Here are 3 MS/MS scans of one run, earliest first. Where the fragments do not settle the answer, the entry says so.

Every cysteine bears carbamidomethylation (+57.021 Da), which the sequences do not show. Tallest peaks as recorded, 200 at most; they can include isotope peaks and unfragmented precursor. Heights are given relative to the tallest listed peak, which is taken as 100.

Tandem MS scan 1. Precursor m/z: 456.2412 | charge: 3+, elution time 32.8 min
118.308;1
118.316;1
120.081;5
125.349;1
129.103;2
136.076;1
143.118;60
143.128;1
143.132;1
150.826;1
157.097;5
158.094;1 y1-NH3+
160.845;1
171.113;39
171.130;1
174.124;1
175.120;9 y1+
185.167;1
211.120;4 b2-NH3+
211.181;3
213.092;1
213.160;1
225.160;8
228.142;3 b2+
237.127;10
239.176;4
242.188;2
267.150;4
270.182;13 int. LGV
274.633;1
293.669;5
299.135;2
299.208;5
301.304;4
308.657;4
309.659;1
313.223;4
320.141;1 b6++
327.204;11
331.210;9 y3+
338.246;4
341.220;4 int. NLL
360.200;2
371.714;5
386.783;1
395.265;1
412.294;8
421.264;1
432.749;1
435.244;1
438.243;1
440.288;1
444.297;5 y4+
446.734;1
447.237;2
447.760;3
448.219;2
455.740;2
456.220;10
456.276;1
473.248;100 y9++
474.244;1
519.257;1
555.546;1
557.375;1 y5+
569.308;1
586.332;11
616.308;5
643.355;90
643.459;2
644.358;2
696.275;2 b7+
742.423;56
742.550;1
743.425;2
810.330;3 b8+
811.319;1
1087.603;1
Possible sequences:
#1 ARPN(-17.03)CGGNLLGVR: 0.65
#2 ARPNCGGN(-17.03)LLGVR: 0.05
Localization is not certain.

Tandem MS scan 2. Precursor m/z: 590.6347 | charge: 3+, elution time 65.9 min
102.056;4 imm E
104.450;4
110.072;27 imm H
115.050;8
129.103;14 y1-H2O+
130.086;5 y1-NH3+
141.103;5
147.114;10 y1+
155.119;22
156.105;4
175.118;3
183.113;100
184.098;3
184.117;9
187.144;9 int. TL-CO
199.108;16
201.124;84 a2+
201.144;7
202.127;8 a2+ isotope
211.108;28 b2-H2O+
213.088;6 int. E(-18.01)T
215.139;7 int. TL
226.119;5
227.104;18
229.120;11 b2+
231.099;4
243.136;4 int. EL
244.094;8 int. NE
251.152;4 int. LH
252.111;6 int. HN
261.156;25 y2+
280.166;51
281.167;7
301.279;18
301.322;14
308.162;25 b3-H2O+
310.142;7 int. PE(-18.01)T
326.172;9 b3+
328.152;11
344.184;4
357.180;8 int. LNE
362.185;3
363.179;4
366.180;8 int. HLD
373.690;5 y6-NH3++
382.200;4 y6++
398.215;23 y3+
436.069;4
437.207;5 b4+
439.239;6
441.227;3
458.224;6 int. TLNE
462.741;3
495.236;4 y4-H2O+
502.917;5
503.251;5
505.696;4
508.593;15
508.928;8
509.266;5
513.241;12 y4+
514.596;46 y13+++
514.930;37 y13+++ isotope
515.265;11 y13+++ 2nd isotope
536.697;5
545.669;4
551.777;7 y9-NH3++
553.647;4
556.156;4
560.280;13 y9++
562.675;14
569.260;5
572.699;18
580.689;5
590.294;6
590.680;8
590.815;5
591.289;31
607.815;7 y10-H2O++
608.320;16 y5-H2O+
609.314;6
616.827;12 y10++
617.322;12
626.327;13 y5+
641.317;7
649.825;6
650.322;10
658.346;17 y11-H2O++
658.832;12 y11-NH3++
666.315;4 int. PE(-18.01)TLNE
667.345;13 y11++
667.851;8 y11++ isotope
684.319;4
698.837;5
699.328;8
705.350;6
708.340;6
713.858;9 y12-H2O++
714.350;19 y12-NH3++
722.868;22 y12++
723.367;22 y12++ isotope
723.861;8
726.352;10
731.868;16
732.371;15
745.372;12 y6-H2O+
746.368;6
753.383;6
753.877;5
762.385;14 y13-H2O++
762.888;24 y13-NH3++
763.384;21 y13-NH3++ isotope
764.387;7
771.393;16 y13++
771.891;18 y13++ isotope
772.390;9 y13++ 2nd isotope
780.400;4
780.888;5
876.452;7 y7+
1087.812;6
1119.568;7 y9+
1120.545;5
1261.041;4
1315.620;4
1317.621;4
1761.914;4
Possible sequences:
#1 DLPE(-18.01)TLNELHLDHNK: 0.35
#2 DLPET(-18.01)LNELHLDHNK: 0.35
#3 D(-18.01)LPETLNELHLDHNK: 0.15
Localization is not certain.

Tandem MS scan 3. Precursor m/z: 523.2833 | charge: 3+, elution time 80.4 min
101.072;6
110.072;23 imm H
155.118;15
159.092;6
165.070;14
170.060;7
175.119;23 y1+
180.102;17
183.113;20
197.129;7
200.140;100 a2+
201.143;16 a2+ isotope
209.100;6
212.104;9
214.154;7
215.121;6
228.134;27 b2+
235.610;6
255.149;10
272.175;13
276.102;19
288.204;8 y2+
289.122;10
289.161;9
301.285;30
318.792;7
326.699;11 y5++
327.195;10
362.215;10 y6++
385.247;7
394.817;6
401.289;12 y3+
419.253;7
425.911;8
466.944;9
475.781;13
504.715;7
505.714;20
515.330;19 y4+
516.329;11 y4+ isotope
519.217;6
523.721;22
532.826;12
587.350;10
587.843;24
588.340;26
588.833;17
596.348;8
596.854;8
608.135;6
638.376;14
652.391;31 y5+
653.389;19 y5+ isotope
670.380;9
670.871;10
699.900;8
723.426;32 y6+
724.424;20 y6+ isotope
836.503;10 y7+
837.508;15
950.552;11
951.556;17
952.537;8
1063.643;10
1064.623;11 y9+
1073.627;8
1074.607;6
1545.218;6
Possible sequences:
#1 NLM(+15.99)Q(+0.98)LN(+0.98)LAHNILR: 0.60
#2 N(+0.98)LM(+15.99)Q(+0.98)LNLAHNILR: 0.25
#3 NLM(+15.99)Q(+0.98)LNLAHNILR with an M+1 precursor: 0.05
#4 N(+0.98)LM(+15.99)QLN(+0.98)LAHNILR: 0.05

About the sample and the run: The sample under study is from Homo sapiens. Digestion: trypsin. The peptide ions were fragmented by HCD; the mass spectrometer was Q Exactive HF-X.